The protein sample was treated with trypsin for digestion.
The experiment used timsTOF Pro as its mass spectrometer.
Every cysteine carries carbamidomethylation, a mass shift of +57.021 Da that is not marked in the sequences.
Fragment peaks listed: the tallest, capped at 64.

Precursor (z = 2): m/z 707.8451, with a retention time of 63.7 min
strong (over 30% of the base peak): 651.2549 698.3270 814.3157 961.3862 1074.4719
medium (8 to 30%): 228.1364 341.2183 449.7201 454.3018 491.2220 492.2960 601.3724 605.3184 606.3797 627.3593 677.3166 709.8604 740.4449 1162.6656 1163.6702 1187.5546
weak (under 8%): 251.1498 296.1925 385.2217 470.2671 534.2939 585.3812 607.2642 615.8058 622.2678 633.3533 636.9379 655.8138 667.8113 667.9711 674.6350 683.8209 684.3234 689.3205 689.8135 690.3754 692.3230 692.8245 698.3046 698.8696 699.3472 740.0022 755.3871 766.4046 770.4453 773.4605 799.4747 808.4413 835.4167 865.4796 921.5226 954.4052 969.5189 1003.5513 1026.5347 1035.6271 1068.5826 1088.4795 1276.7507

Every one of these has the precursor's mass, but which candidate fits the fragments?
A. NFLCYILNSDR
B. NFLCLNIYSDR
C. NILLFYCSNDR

C, which is NILLFYCSNDR. Matched b and y ions stand at 2 for A, 0 for B and 10 for C.

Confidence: high, 99%
Annotated peaks: b2 228.1364, b3 341.2183, b4 454.3018, y4 491.2220, b5 601.3724, y5 651.2549, y6 814.3157, y7 961.3862, y8 1074.4719, y9 1187.5546